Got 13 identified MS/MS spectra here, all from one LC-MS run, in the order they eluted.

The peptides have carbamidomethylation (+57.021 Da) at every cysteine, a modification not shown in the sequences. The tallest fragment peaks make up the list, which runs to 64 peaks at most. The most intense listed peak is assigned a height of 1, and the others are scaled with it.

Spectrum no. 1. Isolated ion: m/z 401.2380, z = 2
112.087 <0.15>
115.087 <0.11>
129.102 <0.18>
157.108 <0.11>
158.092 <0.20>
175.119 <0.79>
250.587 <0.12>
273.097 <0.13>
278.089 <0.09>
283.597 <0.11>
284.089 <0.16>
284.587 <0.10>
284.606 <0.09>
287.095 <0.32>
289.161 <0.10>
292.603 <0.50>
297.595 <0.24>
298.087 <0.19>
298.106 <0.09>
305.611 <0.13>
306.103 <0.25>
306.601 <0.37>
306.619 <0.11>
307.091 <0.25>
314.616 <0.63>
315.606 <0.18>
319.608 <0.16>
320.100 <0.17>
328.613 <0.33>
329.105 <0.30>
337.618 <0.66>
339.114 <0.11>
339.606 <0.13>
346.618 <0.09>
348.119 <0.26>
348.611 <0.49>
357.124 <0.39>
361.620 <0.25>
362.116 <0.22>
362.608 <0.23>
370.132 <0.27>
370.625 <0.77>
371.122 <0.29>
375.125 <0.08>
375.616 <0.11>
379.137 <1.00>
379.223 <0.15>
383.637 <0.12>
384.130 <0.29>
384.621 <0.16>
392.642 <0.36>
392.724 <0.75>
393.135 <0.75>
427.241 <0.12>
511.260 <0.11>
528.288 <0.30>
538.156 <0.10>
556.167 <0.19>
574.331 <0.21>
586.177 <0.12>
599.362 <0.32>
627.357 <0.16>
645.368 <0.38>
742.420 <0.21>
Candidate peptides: {"RAAQTVR": "99%"}
PTMs: none | Precursor error: -0.3 ppm | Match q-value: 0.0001 | Organism: Bos taurus | Order not fixed by the main ion series: A3-Q4
Assignments:
* 175.119 = y1
* 392.724 = prec-NH3^2
* 645.368 = y6
* 599.362 = a6
* 528.288 = b5
* 574.331 = y5
* 158.092 = y1-NH3
* 627.357 = b6
* 112.087 = R-NH3 immonium
* 427.241 = b4
* 157.108 = y1-H2O
* 511.260 = b5-NH3

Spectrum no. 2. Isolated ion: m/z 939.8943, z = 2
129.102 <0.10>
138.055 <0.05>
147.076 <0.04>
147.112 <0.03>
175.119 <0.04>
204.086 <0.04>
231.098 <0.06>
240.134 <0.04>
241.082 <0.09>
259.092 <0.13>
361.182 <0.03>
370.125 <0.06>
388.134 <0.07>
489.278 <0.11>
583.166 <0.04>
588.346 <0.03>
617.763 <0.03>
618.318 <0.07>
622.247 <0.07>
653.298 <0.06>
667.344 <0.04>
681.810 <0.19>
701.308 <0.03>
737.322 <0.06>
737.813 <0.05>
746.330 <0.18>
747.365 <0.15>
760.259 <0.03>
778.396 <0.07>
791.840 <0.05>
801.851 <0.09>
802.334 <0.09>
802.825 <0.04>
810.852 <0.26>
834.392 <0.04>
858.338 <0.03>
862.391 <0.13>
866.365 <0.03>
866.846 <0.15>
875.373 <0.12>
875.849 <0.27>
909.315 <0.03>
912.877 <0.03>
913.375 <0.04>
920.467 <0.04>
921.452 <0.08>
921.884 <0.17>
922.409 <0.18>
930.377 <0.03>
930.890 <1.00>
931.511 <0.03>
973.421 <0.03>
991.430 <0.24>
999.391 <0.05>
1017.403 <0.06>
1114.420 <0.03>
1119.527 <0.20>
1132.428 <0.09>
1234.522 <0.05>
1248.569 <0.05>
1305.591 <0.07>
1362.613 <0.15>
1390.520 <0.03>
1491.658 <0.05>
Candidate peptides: {"EEEEGGEKEDEEGREK": "99%"}
PTMs: none | Precursor error: -1.2 ppm | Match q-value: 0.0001 | Organism: Bos taurus | Order not fixed by the main ion series: G13-E15
Assignments:
* 930.890 = prec-H2O^2
* 810.852 = y14^2
* 991.430 = y8
* 1119.527 = y9
* 681.810 = y12^2
* 746.330 = y13^2
* 866.846 = b15^2
* 1362.613 = y12
* 747.365 = y6
* 862.391 = y7
* 259.092 = b2
* 875.373 = y15^2
* 489.278 = y4
* 129.102 = y1-H2O
* 241.082 = b2-H2O
* 1132.428 = b10
* 801.851 = y14-H2O^2
* 618.318 = y5
* 1305.591 = y11
* 388.134 = b3
* 653.298 = y11^2
* 231.098 = a2
* 370.125 = b3-H2O
* 1017.403 = b9
* 737.322 = y13-H2O^2
* 999.391 = b9-H2O
* 737.813 = y13-NH3^2
* 1491.658 = y13
* 1248.569 = y10
* 1114.420 = b10-H2O
* 973.421 = y8-H2O
* 1390.520 = b12
* 858.338 = b15-NH3^2
* 760.259 = b7
* 147.112 = y1
* 866.365 = y15-H2O^2

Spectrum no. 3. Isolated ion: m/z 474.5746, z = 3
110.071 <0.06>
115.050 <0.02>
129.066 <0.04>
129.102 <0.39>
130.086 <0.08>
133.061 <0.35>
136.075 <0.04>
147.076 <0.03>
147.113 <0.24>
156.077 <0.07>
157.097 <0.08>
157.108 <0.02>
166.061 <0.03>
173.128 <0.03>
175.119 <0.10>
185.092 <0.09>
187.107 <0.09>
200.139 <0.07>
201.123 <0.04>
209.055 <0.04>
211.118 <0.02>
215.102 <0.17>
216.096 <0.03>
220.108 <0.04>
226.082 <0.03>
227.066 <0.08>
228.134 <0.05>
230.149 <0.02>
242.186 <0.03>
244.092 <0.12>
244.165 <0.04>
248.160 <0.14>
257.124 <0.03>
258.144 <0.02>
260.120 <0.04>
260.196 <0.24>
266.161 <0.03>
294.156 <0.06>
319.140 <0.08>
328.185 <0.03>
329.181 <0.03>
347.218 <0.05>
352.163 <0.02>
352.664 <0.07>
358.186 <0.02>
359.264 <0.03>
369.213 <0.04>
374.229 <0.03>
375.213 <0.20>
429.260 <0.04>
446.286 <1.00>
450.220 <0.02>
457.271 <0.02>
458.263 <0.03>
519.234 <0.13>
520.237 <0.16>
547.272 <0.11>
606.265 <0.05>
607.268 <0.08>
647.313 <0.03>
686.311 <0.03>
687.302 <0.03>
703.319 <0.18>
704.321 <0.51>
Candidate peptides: {"KSDLDTSKPSSEK": "90%"}
PTMs: none | Precursor error: -1.8 ppm | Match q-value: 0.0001 | Order not fixed by the main ion series: S2-K8, S10-E12
Assignments:
* 129.102 = y1-H2O
* 147.113 = y1
* 547.272 = y5
* 130.086 = y1-NH3
* 329.181 = y6-H2O^2
* 647.313 = y12^2
* 450.220 = y4
* 258.144 = y2-H2O

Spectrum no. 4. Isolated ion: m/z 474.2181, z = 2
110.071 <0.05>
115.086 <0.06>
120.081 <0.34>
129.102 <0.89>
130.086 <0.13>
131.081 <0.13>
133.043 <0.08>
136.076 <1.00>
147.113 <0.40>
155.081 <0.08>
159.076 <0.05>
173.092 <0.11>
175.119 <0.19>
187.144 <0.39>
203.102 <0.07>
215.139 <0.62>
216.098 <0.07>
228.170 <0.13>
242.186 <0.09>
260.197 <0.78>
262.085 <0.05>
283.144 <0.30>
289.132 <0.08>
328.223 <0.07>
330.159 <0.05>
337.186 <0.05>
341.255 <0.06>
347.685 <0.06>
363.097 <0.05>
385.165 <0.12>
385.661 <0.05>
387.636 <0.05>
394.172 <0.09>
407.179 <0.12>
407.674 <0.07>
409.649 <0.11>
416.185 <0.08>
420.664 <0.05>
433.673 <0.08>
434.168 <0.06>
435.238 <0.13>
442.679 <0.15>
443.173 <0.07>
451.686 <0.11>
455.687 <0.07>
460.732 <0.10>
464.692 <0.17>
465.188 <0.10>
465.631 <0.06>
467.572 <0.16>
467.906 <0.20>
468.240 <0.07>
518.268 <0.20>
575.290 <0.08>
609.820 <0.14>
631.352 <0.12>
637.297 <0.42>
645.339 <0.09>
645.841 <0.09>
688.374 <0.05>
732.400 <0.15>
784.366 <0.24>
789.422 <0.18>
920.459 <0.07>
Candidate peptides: {"YFSDCKK": "95%"}
PTMs: only the fixed ones | Precursor error: -0.2 ppm | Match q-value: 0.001 | Organism: Bos taurus | Order not fixed by the main ion series: S3-D4, C5-K6
Assignments:
* 136.076 = Y immonium
* 129.102 = y1-H2O
* 637.297 = y5
* 147.113 = y1
* 120.081 = F immonium
* 283.144 = a2
* 784.366 = y6
* 130.086 = y1-NH3
* 435.238 = y3
* 133.043 = C(cam) immonium
* 363.097 = int SDC

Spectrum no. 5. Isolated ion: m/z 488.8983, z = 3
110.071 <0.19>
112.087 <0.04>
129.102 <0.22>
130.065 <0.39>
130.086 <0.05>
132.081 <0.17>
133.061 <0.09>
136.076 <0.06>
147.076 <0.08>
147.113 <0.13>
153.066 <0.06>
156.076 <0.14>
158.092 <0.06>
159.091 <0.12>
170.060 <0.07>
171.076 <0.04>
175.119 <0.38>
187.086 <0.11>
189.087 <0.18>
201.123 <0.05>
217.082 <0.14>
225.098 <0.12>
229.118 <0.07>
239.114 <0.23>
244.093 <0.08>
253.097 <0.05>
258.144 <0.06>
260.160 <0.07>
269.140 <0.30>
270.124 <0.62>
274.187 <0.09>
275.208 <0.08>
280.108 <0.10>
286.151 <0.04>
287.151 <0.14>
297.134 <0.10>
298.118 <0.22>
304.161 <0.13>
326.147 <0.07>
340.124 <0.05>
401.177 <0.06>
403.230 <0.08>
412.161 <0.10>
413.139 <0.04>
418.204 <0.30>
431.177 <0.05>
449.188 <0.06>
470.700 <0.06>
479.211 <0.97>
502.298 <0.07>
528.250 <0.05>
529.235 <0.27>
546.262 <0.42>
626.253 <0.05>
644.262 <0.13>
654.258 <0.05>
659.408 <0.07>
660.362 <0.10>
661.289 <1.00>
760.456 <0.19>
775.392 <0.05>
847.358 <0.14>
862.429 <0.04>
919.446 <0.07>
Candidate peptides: {"HSHSPGSDGTVEVR": "90%"}
PTMs: none | Precursor error: -1.5 ppm | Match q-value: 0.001 | Organism: Bos taurus | Order not fixed by the main ion series: H1-S2, H3-S4, G9-T10
Assignments:
* 175.119 = y1
* 110.071 = H immonium
* 225.098 = b2
* 660.362 = y6
* 274.187 = y2
* 403.230 = y3
* 502.298 = y4
* 919.446 = y9
* 449.188 = b4
* 158.092 = y1-NH3
* 775.392 = y7
* 431.177 = b4-H2O
* 862.429 = y8
* 112.087 = R-NH3 immonium

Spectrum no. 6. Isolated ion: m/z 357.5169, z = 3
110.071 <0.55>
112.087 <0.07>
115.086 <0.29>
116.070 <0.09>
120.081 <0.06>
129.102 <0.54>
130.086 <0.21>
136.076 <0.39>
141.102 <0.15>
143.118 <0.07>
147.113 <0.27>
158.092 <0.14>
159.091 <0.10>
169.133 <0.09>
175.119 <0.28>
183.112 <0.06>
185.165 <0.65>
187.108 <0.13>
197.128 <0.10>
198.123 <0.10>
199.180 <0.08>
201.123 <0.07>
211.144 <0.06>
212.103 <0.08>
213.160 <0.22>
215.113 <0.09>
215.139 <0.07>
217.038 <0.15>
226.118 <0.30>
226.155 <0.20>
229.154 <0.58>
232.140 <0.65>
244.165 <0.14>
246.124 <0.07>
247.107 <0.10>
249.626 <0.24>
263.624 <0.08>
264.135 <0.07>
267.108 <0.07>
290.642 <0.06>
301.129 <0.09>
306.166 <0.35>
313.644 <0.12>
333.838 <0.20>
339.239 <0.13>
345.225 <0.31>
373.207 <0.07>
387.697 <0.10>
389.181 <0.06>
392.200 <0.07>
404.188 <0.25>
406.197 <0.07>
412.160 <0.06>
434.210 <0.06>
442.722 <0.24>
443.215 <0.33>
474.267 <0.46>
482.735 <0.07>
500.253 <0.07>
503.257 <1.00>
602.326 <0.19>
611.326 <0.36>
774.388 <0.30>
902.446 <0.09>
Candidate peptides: {"APQYHEIGR": "99%"}
PTMs: none | Precursor error: -1.5 ppm | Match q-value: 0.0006 | Organism: Bos taurus | Order not fixed by the main ion series: none
Assignments:
* 232.140 = y2
* 110.071 = H immonium
* 474.267 = y4
* 136.076 = Y immonium
* 611.326 = y5
* 306.166 = y5^2
* 443.215 = y7-NH3^2
* 345.225 = y3
* 774.388 = y6
* 175.119 = y1
* 442.722 = y7-H2O^2
* 333.838 = y8^3
* 141.102 = a2
* 158.092 = y1-NH3
* 387.697 = y6^2
* 902.446 = y7
* 215.113 = y2-NH3
* 500.253 = y8^2
* 112.087 = R-NH3 immonium
* 389.181 = int PQY

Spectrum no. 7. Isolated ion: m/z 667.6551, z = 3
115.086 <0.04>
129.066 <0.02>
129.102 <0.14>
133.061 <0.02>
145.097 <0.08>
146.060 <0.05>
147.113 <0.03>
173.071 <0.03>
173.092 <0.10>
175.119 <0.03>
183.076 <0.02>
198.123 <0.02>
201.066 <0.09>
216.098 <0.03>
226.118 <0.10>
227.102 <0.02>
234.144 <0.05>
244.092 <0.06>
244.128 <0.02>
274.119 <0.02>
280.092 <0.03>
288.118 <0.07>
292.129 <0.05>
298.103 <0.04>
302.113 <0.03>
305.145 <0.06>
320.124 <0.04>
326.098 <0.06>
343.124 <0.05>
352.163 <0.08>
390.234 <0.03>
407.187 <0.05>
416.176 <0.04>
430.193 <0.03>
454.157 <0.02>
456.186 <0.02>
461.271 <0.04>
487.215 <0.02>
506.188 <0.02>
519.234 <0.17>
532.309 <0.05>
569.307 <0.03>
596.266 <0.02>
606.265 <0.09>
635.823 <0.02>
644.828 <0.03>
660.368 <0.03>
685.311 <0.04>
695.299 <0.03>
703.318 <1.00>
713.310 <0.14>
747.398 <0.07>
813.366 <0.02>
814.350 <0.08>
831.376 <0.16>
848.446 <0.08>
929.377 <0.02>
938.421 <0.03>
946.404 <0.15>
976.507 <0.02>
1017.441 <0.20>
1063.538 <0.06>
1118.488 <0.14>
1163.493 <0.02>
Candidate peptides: {"DKGEGPEPQSQTSQAAGVSK": "99%"}
PTMs: none | Precursor error: -0.6 ppm | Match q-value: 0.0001 | Organism: Bos taurus | Order not fixed by the main ion series: D1-K2, G3-E4, P6-E7, P8-Q9, G17-V18
Assignments:
* 129.102 = y1-H2O
* 713.310 = b7
* 226.118 = b2-H2O
* 848.446 = y9
* 747.398 = y8
* 1063.538 = y11
* 234.144 = y2
* 532.309 = y6
* 685.311 = a7
* 461.271 = y5
* 390.234 = y4
* 695.299 = b7-H2O
* 938.421 = b9
* 644.828 = y13^2
* 430.193 = b4
* 147.113 = y1
* 660.368 = y7
* 244.128 = b2
* 227.102 = b2-NH3
* 635.823 = y13-H2O^2
* 487.215 = b5
* 976.507 = y10

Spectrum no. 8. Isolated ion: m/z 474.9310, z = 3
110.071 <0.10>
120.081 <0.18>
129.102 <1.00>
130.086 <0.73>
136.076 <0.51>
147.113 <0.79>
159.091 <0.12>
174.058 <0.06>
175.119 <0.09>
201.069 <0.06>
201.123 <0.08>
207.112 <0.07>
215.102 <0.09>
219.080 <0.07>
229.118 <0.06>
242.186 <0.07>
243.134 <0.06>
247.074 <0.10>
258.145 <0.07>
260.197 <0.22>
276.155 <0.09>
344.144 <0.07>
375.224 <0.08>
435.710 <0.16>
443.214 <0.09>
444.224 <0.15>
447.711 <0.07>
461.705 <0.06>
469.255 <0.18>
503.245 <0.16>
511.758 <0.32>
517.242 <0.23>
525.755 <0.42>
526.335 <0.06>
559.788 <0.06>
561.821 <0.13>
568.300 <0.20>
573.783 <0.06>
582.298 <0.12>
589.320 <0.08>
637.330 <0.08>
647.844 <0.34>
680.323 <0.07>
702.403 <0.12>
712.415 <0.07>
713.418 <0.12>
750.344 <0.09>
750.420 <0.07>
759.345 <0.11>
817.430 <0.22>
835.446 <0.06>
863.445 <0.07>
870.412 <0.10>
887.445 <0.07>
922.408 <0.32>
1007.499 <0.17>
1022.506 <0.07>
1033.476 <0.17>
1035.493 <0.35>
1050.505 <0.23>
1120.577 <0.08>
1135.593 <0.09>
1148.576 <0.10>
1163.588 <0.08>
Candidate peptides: {"KGDIGREMYIIK": "99%"}
PTMs: none | Precursor error: +0.8 ppm | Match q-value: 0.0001 | Order not fixed by the main ion series: G2-D3, I4-M8
Assignments:
* 129.102 = y1-H2O
* 147.113 = y1
* 130.086 = y1-NH3
* 136.076 = Y immonium
* 525.755 = b9^2
* 647.844 = y11^2
* 517.242 = b9-NH3^2
* 1050.505 = b9
* 260.197 = y2
* 469.255 = prec-NH3^3
* 1033.476 = b9-NH3
* 435.710 = b8-NH3^2
* 444.224 = b8^2
* 561.821 = y9^2
* 582.298 = b10^2
* 870.412 = b8-NH3
* 1135.593 = a10
* 201.123 = int DI-CO
* 1163.588 = b10
* 1022.506 = a9
* 242.186 = y2-H2O
* 887.445 = b8
* 573.783 = b10-NH3^2
* 229.118 = int DI

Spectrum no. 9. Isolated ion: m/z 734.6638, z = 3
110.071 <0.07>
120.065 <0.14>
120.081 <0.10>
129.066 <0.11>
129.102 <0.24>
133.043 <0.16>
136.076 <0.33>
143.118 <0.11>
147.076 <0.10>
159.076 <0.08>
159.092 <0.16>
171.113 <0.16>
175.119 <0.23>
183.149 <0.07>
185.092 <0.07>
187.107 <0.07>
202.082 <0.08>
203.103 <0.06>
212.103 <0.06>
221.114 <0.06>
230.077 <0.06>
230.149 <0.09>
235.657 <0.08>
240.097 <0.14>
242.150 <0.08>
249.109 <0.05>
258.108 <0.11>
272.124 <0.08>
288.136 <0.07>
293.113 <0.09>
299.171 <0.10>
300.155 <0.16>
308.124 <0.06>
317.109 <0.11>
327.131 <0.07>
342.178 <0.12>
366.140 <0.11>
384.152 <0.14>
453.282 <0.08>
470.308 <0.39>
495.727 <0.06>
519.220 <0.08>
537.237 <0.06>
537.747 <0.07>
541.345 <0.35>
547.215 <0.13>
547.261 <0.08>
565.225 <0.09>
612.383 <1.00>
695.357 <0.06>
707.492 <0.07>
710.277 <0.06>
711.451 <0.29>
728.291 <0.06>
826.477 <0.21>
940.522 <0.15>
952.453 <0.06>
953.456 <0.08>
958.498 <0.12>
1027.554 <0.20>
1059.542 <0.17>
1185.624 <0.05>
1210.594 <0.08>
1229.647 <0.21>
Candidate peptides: {"EQSGYYECSASNDVAAPVVR": "99%"}
PTMs: only the fixed ones | Precursor error: +0.0 ppm | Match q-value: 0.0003 | Order not fixed by the main ion series: E1-Q2, S3-Y5, E7-C8, S9-A10, P17-V19
Assignments:
* 612.383 = y6
* 470.308 = y4
* 541.345 = y5
* 136.076 = Y immonium
* 711.451 = y7
* 175.119 = y1
* 826.477 = y8
* 1027.554 = y10
* 133.043 = C(cam) immonium
* 171.113 = int VA
* 940.522 = y9
* 240.097 = b2-H2O
* 384.152 = b4-H2O
* 547.215 = b5-H2O
* 143.118 = int VA-CO
* 317.109 = int SND
* 258.108 = b2
* 293.113 = int YE
* 565.225 = b5
* 235.657 = y4^2
* 159.076 = int SA
* 242.150 = int VAA
* 453.282 = y4-NH3
* 202.082 = int SN
* 327.131 = b3-H2O
* 308.124 = int SGY
* 728.291 = b6
* 710.277 = b6-H2O
* 230.077 = int ND
* 1185.624 = y12

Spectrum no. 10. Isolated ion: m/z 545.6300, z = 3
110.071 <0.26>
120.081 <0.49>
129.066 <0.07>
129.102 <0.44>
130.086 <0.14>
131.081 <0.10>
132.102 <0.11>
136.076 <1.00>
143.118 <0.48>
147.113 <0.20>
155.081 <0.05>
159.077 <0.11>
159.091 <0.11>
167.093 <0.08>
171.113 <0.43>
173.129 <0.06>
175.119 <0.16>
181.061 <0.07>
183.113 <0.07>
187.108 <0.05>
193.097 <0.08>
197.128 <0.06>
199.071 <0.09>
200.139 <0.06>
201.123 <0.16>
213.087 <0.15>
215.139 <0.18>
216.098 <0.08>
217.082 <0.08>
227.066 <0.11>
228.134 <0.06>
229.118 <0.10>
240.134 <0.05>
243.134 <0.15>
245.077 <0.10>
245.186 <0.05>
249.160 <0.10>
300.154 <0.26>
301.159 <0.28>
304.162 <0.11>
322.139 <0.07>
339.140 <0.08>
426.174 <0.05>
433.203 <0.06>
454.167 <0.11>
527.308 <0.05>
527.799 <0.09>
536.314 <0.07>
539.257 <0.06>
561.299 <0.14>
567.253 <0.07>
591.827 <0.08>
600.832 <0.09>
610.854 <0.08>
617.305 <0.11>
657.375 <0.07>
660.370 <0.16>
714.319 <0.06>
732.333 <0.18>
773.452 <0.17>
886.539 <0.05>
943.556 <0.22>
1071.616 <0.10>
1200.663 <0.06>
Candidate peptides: {"TGYLEQGLLVKEER": "99%"}
PTMs: none | Precursor error: +0.4 ppm | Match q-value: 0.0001 | Organism: Bos taurus | Order not fixed by the main ion series: T1-G2
Assignments:
* 136.076 = Y immonium
* 943.556 = y8
* 773.452 = y6
* 175.119 = y1
* 660.370 = y5
* 561.299 = y4
* 159.077 = b2
* 304.162 = y2
* 1071.616 = y9
* 131.081 = a2
* 600.832 = y10^2
* 527.799 = y9-NH3^2
* 591.827 = y10-H2O^2
* 322.139 = b3
* 657.375 = y11^2
* 536.314 = y9^2
* 433.203 = y3
* 1200.663 = y10
* 527.308 = y9-H2O^2
* 886.539 = y7

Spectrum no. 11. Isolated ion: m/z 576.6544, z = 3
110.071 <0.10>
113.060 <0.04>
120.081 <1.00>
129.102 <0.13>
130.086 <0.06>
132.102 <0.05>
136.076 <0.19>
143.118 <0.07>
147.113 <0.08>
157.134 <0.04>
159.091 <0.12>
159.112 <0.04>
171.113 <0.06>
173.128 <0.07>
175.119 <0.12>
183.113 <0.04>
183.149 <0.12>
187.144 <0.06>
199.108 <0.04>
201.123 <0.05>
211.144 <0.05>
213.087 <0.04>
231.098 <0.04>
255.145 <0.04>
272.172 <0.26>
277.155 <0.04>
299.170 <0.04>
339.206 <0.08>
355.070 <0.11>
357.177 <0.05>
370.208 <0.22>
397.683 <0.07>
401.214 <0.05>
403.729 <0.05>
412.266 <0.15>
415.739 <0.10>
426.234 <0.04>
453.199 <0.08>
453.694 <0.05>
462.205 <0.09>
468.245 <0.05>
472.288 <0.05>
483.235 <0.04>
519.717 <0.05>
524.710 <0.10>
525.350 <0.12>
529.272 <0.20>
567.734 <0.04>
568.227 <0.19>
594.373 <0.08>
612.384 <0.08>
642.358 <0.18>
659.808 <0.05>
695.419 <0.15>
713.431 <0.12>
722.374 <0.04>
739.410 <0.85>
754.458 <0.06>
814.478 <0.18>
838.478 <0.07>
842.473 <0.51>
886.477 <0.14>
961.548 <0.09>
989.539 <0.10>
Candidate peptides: {"RALALSTEFPLQEPR": "99%"}
PTMs: none | Precursor error: +2.7 ppm | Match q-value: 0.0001 | Organism: Bos taurus | Order not fixed by the main ion series: R1-A4
Assignments:
* 120.081 = F immonium
* 739.410 = y6
* 842.473 = b8
* 272.172 = y2
* 370.208 = y6^2
* 529.272 = y4
* 642.358 = y5
* 814.478 = a8
* 695.419 = b7-H2O
* 412.266 = b4
* 886.477 = y7
* 175.119 = y1
* 713.431 = b7
* 183.149 = int PL-CO
* 525.350 = b5
* 989.539 = b9
* 961.548 = a9
* 594.373 = b6-H2O
* 612.384 = b6
* 173.128 = int LS-CO
* 468.245 = int PLQE
* 211.144 = int PL
* 201.123 = int LS
* 401.214 = y3
* 183.113 = int LS-H2O
* 213.087 = int TE-H2O
* 255.145 = y2-NH3
* 231.098 = int TE

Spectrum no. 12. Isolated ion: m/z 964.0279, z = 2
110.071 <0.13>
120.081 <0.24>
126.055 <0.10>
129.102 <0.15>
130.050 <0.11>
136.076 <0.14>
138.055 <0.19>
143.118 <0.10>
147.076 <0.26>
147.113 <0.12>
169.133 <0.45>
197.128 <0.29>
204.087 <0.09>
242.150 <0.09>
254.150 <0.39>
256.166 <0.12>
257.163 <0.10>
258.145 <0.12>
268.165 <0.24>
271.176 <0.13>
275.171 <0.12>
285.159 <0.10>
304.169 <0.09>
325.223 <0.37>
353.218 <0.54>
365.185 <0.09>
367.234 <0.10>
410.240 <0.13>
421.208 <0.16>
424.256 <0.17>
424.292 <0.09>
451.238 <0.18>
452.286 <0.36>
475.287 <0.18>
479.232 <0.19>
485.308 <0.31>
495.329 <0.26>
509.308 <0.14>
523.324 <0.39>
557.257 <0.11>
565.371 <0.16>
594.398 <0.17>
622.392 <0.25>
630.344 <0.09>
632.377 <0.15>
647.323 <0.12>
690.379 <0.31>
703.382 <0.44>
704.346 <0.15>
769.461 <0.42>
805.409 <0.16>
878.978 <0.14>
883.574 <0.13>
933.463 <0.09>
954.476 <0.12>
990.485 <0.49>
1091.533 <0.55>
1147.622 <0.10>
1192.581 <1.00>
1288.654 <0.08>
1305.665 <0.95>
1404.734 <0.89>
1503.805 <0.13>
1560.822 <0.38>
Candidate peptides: {"GLPVGVVLTTGQDSQSIQK": "99%"}
PTMs: none | Precursor error: -0.5 ppm | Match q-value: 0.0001 | Organism: Bos taurus | Order not fixed by the main ion series: G1-L2, S14-Q15, S16-I17
Assignments:
* 1192.581 = y11
* 1305.665 = y12
* 1404.734 = y13
* 1091.533 = y10
* 353.218 = int PVGV
* 990.485 = y9
* 169.133 = int PV-CO
* 523.324 = b6
* 254.150 = int PVG
* 1560.822 = y15
* 452.286 = int PVGVV
* 690.379 = y6
* 197.128 = int PV
* 495.329 = a6
* 622.392 = b7
* 268.165 = b3
* 475.287 = y4
* 424.256 = b5
* 594.398 = a7
* 565.371 = int PVGVVL
* 805.409 = y7
* 129.102 = y1-H2O
* 878.978 = y17^2
* 1503.805 = y14
* 275.171 = y2
* 258.145 = y2-NH3
* 147.113 = y1
* 256.166 = int VGV
* 143.118 = a2
* 367.234 = b4
* 257.163 = y2-H2O
* 242.150 = int IQ
* 933.463 = y8

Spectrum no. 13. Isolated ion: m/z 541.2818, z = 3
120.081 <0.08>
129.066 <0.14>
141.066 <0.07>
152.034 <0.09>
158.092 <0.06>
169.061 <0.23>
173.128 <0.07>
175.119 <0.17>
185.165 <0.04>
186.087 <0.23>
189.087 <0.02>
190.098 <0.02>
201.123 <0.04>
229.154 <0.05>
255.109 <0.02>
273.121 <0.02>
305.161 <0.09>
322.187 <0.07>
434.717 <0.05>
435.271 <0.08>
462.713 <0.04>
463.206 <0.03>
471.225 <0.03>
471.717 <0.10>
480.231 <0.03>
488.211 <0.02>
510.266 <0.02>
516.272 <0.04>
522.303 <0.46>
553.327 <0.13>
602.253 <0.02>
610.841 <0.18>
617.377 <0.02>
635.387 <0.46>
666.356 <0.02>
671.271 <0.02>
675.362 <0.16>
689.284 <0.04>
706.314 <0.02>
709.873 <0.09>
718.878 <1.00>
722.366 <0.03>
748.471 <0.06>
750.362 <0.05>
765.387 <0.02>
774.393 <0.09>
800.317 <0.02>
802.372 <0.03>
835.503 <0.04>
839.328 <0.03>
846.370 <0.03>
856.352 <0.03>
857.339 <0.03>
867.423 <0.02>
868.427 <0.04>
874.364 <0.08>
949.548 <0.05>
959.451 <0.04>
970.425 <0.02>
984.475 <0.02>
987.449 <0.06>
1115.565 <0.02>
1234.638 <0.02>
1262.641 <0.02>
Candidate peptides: {"GQSEDRNSLLSLFR": "99%"}
PTMs: none | Precursor error: +1.0 ppm | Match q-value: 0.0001 | Organism: Bos taurus | Order not fixed by the main ion series: G1-Q2
Assignments:
* 718.878 = y12^2
* 522.303 = y4
* 635.387 = y5
* 186.087 = b2
* 169.061 = b2-NH3
* 610.841 = y10^2
* 175.119 = y1
* 675.362 = y11^2
* 553.327 = y9^2
* 709.873 = y12-H2O^2
* 305.161 = y2-NH3
* 774.393 = y13-NH3^2
* 435.271 = y3
* 874.364 = b8
* 120.081 = F immonium
* 173.128 = int SL-CO
* 322.187 = y2
* 748.471 = y6
* 158.092 = a2
* 987.449 = b9
* 949.548 = y8
* 201.123 = int SL
* 959.451 = a9
* 835.503 = y7
* 846.370 = a8
* 856.352 = b8-H2O
* 857.339 = b8-NH3
* 970.425 = b9-NH3
* 617.377 = y5-H2O
* 273.121 = b3
* 666.356 = y11-H2O^2
* 255.109 = b3-H2O
* 488.211 = int SEDR

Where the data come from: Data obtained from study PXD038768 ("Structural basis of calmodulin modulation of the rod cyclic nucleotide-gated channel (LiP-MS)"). Sample organism: Bos taurus. Protease used: trypsin. The measurements used Orbitrap Exploris 480 as the mass spectrometer and HCD for fragmentation.